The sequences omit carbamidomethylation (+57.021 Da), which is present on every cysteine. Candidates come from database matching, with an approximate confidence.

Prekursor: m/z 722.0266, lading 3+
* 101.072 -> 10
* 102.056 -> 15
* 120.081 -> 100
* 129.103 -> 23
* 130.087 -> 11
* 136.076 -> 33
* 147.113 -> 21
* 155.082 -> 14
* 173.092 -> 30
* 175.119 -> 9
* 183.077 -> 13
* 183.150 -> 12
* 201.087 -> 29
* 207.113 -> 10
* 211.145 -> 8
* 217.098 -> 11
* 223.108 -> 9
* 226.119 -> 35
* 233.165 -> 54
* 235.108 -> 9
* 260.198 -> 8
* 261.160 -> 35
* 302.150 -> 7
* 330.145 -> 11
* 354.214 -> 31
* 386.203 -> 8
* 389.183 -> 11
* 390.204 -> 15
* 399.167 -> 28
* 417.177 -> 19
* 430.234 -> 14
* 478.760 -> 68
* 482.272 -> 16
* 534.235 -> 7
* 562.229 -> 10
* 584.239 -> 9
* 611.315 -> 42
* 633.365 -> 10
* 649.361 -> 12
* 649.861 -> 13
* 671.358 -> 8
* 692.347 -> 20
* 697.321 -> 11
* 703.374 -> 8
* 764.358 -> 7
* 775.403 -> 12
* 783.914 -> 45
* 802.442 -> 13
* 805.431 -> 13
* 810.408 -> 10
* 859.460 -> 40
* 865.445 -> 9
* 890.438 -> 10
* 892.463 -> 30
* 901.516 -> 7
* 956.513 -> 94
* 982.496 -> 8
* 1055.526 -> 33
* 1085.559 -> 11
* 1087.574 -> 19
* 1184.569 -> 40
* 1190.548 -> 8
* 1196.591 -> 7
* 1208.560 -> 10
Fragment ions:
y1 +K 147.113
y2 +L 260.198
y5 +MEL 633.365
y7 +PE 859.460
y7 2+ 430.234
y8 +P 956.513
y8 2+ 478.760
y9 +E 1085.559
y11 2+ +KQ 671.358
y13 2+ +PQ 783.914
y14 2+ +Y 865.445
y16 2+ +FS 982.496
b2 +EA 201.087
b10 1208.560
y1-H2O 129.103
y1-NH3 130.087
y10-NH3 1196.591
y13-NH3 2+ 775.403
b2-H2O 183.077
b3-H2O 330.145
b4-H2O 417.177
b10-H2O 1190.548
a1 102.056
a2 173.092
int. FS-CO 207.113
int. FS-H2O 217.098
int. PQ 226.119
int. FS 235.108
int. PQK 354.214
int. KQE 386.203
int. YPQ 389.183
int. PQKQ 482.272
int. PPEME 584.239
int. PQKQE 611.315
int. PPEMEL 697.321
immonium Q 101.072
immonium F 120.081
immonium Y 136.076
Candidate: EAFSYPQKQEPPEMELLK [99%]
Modified residues: none
Matched intensity: 66%
Cleavages seen: 10 of 17
From protein: Trafficking protein particle complex subunit 8 (TRAPPC8, Q9Y2L5)
Organism: Homo sapiens
Precursor neutral mass: 2163.058 Da
Residues whose order the peaks leave open: E1-A2, F3-S4, P6-Q7, K8-Q9, P12-E13, M14-L16

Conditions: The sample was taken from Homo sapiens. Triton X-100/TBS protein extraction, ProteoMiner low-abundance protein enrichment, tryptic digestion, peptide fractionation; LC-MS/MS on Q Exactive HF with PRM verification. The digesting enzyme was trypsin. Fragmentation used: HCD.